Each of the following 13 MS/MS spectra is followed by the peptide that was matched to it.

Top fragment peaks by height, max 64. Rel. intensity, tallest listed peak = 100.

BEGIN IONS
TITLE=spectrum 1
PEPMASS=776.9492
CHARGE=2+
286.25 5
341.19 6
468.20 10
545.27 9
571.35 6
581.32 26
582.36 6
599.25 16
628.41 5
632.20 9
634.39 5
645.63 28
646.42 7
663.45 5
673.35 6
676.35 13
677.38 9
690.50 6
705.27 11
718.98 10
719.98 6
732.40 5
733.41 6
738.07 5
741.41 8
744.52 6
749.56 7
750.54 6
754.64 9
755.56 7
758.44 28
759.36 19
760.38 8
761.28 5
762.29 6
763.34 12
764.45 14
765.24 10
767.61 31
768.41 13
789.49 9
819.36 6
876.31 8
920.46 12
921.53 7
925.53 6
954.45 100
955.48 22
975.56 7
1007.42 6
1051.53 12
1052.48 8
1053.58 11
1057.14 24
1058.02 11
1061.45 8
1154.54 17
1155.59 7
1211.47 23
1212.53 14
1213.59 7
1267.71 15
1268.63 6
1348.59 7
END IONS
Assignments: 954.45 is y9 | 767.61 is p-H2O^2+ | 581.32 is b5-H2O | 955.48 is y9 iso1 | 1154.54 is y11 | 599.25 is b5 | 1267.71 is y12 | 1053.58 is y10 | 1155.59 is y11 iso1 | 571.35 is a5 | 1268.63 is y12 iso1 | 673.35 is y6 | 582.36 is b5-H2O iso1 | 634.39 is y12^2+ | 286.25 is b2
Sequences that fit: {"WVLTVPAIWTAPAK": "90%"}
Modifications: none; Measured neutral mass: 1551.884 Da; Order taken from the database: W1-V2, P6-I8, W9-K14

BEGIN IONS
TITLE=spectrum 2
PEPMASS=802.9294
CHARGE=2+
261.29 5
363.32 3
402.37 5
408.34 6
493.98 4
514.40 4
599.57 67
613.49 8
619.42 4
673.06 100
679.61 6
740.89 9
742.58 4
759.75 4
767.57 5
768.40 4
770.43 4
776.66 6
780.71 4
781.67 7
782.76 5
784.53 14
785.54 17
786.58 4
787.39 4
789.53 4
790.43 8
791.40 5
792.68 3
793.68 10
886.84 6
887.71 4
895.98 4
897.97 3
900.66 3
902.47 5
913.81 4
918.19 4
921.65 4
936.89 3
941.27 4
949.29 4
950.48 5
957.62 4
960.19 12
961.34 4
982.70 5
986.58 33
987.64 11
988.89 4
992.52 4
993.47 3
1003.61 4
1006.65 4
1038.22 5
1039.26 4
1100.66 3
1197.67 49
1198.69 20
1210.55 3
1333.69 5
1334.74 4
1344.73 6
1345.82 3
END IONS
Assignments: 673.06 is y11^2+ | 599.57 is y10^2+ | 1197.67 is y10 | 986.58 is y8 | 1198.69 is y10 iso1 | 987.64 is y8 iso1 | 793.68 is p-H2O^2+ | 613.49 is y5 | 408.34 is b3 | 1344.73 is y11 | 1333.69 is b11 | 261.29 is b2 | 619.42 is b5 | 742.58 is y6 | 992.52 is b8 | 514.40 is y4 | 1334.74 is b11 iso1 | 1100.66 is y9 | 1345.82 is y11 iso1
Sequences that fit: {"LFFPNPFEVELPR": "99%"}
Modifications: none; Species: Magallana gigas; Measured neutral mass: 1603.844 Da; Order taken from the database: L1-F2, P6-F7, E10-L11, P12-R13

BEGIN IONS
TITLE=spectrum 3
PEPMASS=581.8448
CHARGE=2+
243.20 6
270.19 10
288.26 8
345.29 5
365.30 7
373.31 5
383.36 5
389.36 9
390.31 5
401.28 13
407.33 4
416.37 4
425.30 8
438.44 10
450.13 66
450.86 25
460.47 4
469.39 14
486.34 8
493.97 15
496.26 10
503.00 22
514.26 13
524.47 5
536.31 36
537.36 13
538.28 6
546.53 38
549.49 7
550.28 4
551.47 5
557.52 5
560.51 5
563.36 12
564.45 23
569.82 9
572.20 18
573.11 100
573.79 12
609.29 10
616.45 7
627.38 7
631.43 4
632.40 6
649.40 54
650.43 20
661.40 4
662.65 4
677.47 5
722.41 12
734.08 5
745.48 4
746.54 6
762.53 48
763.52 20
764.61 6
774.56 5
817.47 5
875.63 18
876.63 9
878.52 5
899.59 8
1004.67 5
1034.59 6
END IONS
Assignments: 573.11 is p-H2O^2+ | 649.40 is y5 | 762.53 is y6 | 546.53 is y9^2+ | 536.31 is y4 | 503.00 is y8^2+ | 650.43 is y5 iso1 | 763.52 is y6 iso1 | 875.63 is y7 | 493.97 is y8-H2O^2+ | 401.28 is b4 | 537.36 is y4 iso1 | 514.26 is b5 | 438.44 is y7^2+ | 609.29 is b6-H2O | 496.26 is b5-H2O | 270.19 is b3-H2O | 389.36 is y3 | 876.63 is y7 iso1 | 288.26 is b3 | 486.34 is a5 | 627.38 is b6 | 632.40 is y5-NH3 | 383.36 is b4-H2O | 1004.67 is y8 | 373.31 is a4 | 774.56 is b7 | 745.48 is y6-NH3 | 631.43 is y5-H2O
Sequences that fit: {"ASELLLFNKK": "99%"}
Modifications: none; Measured neutral mass: 1161.675 Da; Order taken from the database: N8-K10

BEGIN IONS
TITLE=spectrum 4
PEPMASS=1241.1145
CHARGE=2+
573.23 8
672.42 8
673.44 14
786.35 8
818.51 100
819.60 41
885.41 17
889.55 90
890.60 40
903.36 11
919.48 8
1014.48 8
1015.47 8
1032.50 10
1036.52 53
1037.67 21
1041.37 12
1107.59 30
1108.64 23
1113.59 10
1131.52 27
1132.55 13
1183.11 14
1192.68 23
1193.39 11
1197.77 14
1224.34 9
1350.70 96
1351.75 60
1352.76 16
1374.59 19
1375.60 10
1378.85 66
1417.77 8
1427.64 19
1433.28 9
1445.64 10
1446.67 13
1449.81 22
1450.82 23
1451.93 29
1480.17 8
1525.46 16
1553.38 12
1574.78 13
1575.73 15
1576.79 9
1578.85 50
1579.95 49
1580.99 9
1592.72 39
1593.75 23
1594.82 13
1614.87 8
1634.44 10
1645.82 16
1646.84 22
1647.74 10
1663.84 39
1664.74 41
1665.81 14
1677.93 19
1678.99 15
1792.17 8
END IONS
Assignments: 818.51 is y7 | 1350.70 is y12 | 889.55 is y8 | 1351.75 is y12 iso1 | 1036.52 is y9 | 1578.85 is y14 | 1579.95 is y14 iso1 | 1664.74 is b15 iso1 | 819.60 is y7 iso1 | 890.60 is y8 iso1 | 1592.72 is b14 | 1663.84 is b15 | 1107.59 is y10 | 1131.52 is b10 | 1450.82 is y13 iso1 | 1108.64 is y10 iso1 | 1593.75 is b14 iso1 | 1646.84 is b15-NH3 | 1449.81 is y13 | 1037.67 is y9 iso1 | 1427.64 is b13-H2O | 1677.93 is y15 | 1374.59 is b12 | 885.41 is b8-H2O | 1645.82 is b15-H2O | 1575.73 is b14-NH3 | 1678.99 is y15 iso1 | 1197.77 is y21^2+ | 1574.78 is b14-H2O | 1132.55 is b10 iso1 | 903.36 is b8 | 1445.64 is b13 | 1375.60 is b12 iso1 | 1032.50 is b9 | 1647.74 is b15-NH3 iso1 | 1113.59 is b10-H2O | 1576.79 is b14-NH3 iso1 | 1014.48 is b9-H2O | 786.35 is b7-H2O
Sequences that fit: {"SIEDMDIVEVNEAFAPQYLAVK": "90%"}
Modifications: none; Measured neutral mass: 2480.214 Da; Order taken from the database: I2-I7, N11-E12, P16-K22

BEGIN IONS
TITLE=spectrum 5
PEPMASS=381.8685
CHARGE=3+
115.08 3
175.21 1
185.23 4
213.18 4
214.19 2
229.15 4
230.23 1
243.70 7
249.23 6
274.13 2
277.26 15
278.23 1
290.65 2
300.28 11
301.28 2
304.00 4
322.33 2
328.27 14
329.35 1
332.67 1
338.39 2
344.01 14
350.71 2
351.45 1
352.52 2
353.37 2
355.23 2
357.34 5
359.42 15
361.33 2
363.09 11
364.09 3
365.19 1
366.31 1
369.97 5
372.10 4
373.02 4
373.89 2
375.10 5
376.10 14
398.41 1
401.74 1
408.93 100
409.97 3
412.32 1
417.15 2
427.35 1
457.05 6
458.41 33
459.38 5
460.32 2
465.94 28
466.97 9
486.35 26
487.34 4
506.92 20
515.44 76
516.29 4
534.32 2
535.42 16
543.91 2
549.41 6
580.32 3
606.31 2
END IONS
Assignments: 408.93 is y6^2+ | 515.44 is y8^2+ | 458.41 is y7^2+ | 359.42 is y5^2+ | 344.01 is y8^3+ | 328.27 is b4 | 376.10 is p-H2O^3+ | 363.09 is y9^3+ | 229.15 is b3 | 115.08 is b2 | 580.32 is y4
Sequences that fit: {"GGNVVHLYER": "99%"}
Modifications: none; Measured neutral mass: 1142.584 Da; Order taken from the database: L7-R10

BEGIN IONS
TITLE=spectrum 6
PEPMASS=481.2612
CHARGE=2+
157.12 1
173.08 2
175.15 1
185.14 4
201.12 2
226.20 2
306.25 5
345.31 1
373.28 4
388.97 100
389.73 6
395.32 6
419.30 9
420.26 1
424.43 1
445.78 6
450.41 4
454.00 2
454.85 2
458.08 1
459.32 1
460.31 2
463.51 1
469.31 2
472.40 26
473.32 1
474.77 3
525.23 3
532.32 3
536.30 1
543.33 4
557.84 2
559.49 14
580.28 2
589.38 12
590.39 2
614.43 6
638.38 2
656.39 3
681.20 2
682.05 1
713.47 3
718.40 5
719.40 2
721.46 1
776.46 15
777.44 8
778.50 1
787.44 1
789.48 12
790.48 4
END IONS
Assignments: 472.40 is p-H2O^2+ | 789.48 is y7 | 589.38 is y5 | 419.30 is y3 | 395.32 is y7^2+ | 445.78 is y8^2+ | 306.25 is y2 | 718.40 is y6 | 543.33 is b6 | 790.48 is y7 iso1 | 373.28 is b4 | 656.39 is b7 | 525.23 is b6-H2O | 532.32 is y4 | 590.39 is y5 iso1 | 226.20 is b3-H2O | 173.08 is b2 | 719.40 is y6 iso1 | 420.26 is y3 iso1
Sequences that fit: {"ATAEGILMR": "99%"}
Modifications: none; Measured neutral mass: 960.508 Da; Order taken from the database: M8-R9

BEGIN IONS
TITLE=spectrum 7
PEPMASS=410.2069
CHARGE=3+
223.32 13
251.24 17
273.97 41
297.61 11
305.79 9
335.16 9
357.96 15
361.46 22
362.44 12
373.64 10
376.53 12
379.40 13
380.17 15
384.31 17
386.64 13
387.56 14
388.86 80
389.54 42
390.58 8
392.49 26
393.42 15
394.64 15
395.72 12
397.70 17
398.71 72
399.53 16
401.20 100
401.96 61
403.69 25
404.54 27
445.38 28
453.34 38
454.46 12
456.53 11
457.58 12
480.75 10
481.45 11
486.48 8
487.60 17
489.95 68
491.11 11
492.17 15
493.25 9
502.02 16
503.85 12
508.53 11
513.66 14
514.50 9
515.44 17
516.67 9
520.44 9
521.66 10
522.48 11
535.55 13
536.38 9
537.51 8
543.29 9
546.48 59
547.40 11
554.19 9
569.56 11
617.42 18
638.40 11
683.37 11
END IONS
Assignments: 388.86 is y6^2+ | 489.95 is y8^2+ | 546.48 is y4 | 273.97 is y4^2+ | 453.34 is b4 | 361.46 is y2 | 251.24 is b2 | 454.46 is b4 iso1 | 683.37 is b6 | 547.40 is y4 iso1
Sequences that fit: {"HISDTEGKWR": "85%"}
Modifications: none; Measured neutral mass: 1227.599 Da; Order taken from the database: H1-I2, S3-D4, T5-E6, G7-K8, W9-R10

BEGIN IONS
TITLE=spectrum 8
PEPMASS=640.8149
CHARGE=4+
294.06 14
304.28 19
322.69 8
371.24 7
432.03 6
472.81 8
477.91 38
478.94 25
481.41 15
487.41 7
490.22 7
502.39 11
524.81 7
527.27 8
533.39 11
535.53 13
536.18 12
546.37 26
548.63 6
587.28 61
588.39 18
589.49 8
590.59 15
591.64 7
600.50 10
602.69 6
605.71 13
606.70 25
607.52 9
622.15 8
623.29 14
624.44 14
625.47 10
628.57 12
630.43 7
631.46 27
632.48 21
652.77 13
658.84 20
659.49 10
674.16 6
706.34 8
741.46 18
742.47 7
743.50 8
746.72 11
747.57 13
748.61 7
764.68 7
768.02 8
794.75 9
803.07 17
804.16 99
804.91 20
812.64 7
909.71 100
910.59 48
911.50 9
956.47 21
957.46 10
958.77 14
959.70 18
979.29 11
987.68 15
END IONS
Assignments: 909.71 is b16^2+ | 804.16 is b14^2+ | 587.28 is y5 | 477.91 is y9^2+ | 956.47 is b8 | 304.28 is y2 | 588.39 is y5 iso1 | 803.07 is y15^2+ | 987.68 is b18^2+ | 746.72 is b13^2+ | 957.46 is b8 iso1 | 527.27 is b9^2+ | 743.50 is y7 | 322.69 is y6^2+ | 490.22 is y4
Sequences that fit: {"IHNLADYEPNKPVDPNVGPADER": "99%"}
Modifications: none; Measured neutral mass: 2559.230 Da; Order taken from the database: I1-E8, N10-V13, P15-N16, A20-D21, E22-R23

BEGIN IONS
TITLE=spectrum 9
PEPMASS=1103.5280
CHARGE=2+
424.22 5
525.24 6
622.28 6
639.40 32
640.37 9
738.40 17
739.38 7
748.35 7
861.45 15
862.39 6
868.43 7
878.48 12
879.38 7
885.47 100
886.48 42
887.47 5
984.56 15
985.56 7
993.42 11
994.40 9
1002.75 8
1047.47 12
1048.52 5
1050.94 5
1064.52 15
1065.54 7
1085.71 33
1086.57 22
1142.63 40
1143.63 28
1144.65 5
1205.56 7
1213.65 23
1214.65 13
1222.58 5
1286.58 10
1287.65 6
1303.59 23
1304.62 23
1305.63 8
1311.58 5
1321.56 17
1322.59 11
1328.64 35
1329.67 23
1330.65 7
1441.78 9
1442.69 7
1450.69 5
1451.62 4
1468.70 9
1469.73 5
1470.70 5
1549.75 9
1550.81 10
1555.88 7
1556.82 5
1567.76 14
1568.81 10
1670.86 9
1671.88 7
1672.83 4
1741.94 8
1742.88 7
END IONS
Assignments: 885.47 is y7 | 886.48 is y7 iso1 | 1142.63 is y10 | 1328.64 is y12 | 1085.71 is y9 | 639.40 is y5 | 1143.63 is y10 iso1 | 1329.67 is y12 iso1 | 1304.62 is b13-NH3 | 1303.59 is b13-H2O | 1213.65 is y11 | 1086.57 is y9 iso1 | 1321.56 is b13 | 738.40 is y6 | 984.56 is y8 | 1064.52 is b10 | 861.45 is b8-NH3 | 1567.76 is b15 | 1214.65 is y11 iso1 | 1047.47 is b10-NH3 | 878.48 is b8 | 993.42 is b9 | 1322.59 is b13 iso1 | 1568.81 is b15 iso1 | 1550.81 is b15-NH3 | 640.37 is y5 iso1 | 1468.70 is b14 | 1670.86 is y15 | 994.40 is b9 iso1 | 1441.78 is y13 | 1549.75 is b15-H2O | 1002.75 is y18^2+ | 1741.94 is y16 | 1305.63 is b13-NH3 iso1 | 1555.88 is y14 | 1671.88 is y15 iso1 | 1442.69 is y13 iso1 | 1742.88 is y16 iso1 | 985.56 is y8 iso1 | 739.38 is y6 iso1 | 748.35 is b7-NH3 | 879.38 is b8 iso1 | 1205.56 is b12-NH3 | 1065.54 is b10 iso1 | 868.43 is y7-NH3 | 862.39 is b8-NH3 iso1 | 525.24 is y4 | 622.28 is y5-NH3 | 1048.52 is b10-NH3 iso1 | 1556.82 is y14 iso1 | 1222.58 is b12 | 1469.73 is b14 iso1 | 1311.58 is y12-NH3 | 1450.69 is b14-H2O | 424.22 is y3
Sequences that fit: {"AMYVADNLDAGTVFVNTYNK": "99%"}
Modifications: none; Measured neutral mass: 2205.041 Da; Order taken from the database: A1-M2, Y3-V4, Y18-K20

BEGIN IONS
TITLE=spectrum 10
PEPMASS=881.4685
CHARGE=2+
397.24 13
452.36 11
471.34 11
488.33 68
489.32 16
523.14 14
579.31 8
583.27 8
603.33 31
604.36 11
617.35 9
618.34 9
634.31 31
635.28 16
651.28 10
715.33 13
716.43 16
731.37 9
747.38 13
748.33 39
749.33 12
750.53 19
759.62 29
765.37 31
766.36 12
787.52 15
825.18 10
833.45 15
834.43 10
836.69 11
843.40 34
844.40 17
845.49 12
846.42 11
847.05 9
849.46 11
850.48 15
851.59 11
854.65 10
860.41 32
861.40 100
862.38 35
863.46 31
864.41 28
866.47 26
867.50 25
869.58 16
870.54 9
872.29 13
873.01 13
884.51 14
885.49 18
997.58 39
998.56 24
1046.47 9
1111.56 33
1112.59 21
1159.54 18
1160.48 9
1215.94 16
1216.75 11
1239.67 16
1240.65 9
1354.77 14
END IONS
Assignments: 861.40 is b7-NH3 | 488.33 is y4 | 748.33 is b6-NH3 | 997.58 is y9 | 862.38 is b7-NH3 iso1 | 1111.56 is y10 | 860.41 is b7-H2O | 765.37 is b6 | 634.31 is b5-NH3 | 603.33 is y5 | 759.62 is y13^2+ | 866.47 is y8-H2O | 998.56 is y9 iso1 | 1112.59 is y10 iso1 | 1159.54 is b10 | 635.28 is b5-NH3 iso1 | 716.43 is y6 | 1239.67 is y11 | 489.32 is y4 iso1 | 787.52 is y7 | 1354.77 is y12 | 884.51 is y8 | 523.14 is b4 | 747.38 is b6-H2O | 766.36 is b6 iso1 | 749.33 is b6-NH3 iso1 | 604.36 is y5 iso1 | 651.28 is b5 | 1240.65 is y11 iso1 | 1160.48 is b10 iso1 | 1046.47 is b9
Sequences that fit: {"IMYDQNIPALDSILR": "90%"}
Modifications: none; Species: Magallana gigas; Measured neutral mass: 1760.922 Da; Order taken from the database: I1-M2, S12-R15

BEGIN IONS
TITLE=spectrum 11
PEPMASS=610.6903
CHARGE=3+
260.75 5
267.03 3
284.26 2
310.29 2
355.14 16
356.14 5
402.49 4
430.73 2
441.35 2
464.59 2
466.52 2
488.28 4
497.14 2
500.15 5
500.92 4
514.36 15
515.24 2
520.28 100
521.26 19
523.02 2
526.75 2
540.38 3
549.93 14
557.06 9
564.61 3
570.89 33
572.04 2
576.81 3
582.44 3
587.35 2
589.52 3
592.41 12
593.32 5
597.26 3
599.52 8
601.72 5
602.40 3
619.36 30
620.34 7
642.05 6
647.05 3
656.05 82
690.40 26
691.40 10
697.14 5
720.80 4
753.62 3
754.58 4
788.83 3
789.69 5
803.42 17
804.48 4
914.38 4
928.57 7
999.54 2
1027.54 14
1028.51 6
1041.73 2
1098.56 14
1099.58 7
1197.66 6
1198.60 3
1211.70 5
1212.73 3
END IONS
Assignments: 520.28 is y4 | 656.05 is b12^2+ | 570.89 is b10^2+ | 619.36 is y5 | 690.40 is y6 | 521.26 is y4 iso1 | 803.42 is y7 | 514.36 is b9^2+ | 1027.54 is b9 | 691.40 is y6 iso1 | 557.06 is y10-H2O^2+ | 620.34 is y5 iso1 | 928.57 is b8 | 1028.51 is b9 iso1 | 1211.70 is b11 | 804.48 is y7 iso1 | 488.28 is b4 | 1212.73 is b11 iso1 | 587.35 is b5
Sequences that fit: {"LMDKVIDLVLAVPFTR": "90%"}
Modifications: none; Measured neutral mass: 1829.049 Da; Order taken from the database: L1-K4, I6-L8, P13-R16

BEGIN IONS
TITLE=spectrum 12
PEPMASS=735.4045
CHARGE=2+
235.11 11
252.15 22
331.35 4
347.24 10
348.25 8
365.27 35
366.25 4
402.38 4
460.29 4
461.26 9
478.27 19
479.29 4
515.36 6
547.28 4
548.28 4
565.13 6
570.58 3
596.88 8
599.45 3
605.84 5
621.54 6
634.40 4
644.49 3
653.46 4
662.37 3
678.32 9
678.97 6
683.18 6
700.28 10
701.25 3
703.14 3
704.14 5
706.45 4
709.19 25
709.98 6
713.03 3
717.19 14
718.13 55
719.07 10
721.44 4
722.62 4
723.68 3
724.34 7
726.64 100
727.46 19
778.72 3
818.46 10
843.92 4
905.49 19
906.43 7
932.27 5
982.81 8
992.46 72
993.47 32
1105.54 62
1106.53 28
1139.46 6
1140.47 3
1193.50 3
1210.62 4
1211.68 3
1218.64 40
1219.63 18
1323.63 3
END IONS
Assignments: 726.64 is p-H2O^2+ | 992.46 is y10 | 1105.54 is y11 | 1218.64 is y12 | 365.27 is b3 | 993.47 is y10 iso1 | 1106.53 is y11 iso1 | 252.15 is b2 | 905.49 is y9 | 478.27 is b4 | 1219.63 is y12 iso1 | 235.11 is b2-NH3 | 347.24 is b3-H2O | 818.46 is y8 | 461.26 is b4-NH3 | 678.32 is y13^2+ | 906.43 is y9 iso1 | 515.36 is y5 | 1139.46 is b11 | 721.44 is b7-H2O | 1210.62 is b12 | 479.29 is b4 iso1 | 331.35 is y3 | 548.28 is b5-NH3 | 634.40 is b6-H2O | 402.38 is y4 | 460.29 is b4-H2O | 547.28 is b5-H2O | 1211.68 is b12 iso1 | 1323.63 is b13 | 1193.50 is b12-NH3 | 644.49 is y6 | 1140.47 is b11 iso1
Sequences that fit: {"NHLISSSSELAALK": "99%"}
Modifications: none; Measured neutral mass: 1468.794 Da; Order taken from the database: none

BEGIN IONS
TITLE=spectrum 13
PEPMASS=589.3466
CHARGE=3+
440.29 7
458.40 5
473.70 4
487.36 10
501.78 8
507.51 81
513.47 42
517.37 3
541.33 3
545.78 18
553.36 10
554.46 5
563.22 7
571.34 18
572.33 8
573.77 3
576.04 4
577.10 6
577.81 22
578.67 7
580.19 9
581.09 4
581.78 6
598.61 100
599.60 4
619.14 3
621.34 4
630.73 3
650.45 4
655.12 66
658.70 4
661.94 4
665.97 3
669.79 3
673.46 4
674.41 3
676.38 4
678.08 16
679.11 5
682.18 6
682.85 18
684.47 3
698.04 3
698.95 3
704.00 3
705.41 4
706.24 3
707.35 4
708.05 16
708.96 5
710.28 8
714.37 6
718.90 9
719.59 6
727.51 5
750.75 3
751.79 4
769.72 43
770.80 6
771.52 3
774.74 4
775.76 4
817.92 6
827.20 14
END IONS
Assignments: 598.61 is y10^2+ | 655.12 is y11^2+ | 769.72 is y13^2+ | 513.47 is y13^3+ | 571.34 is b5 | 827.20 is y14^2+ | 553.36 is b5-H2O | 718.90 is y12^2+ | 572.33 is b5 iso1 | 501.78 is y8^2+ | 554.46 is b5-H2O iso1
Sequences that fit: {"IDTQLPPLMEIVLKR": "90%"}
Modifications: none; Measured neutral mass: 1765.018 Da; Order taken from the database: L8-R15

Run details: Sample source (organism): Magallana gigas. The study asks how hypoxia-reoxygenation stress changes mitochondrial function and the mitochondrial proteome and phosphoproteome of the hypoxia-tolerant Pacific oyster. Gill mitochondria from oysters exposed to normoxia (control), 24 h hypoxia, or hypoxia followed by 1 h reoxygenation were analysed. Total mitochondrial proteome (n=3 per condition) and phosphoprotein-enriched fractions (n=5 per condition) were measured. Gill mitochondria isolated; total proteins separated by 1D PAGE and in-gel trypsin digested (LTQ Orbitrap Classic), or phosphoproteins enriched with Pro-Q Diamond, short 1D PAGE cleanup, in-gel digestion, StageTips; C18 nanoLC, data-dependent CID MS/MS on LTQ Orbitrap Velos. Sample details: material: gill mitochondria; extract: phosphoprotein-enriched mitochondrial proteins. Enzyme: trypsin. Fragment tolerance: 0.5 m/z.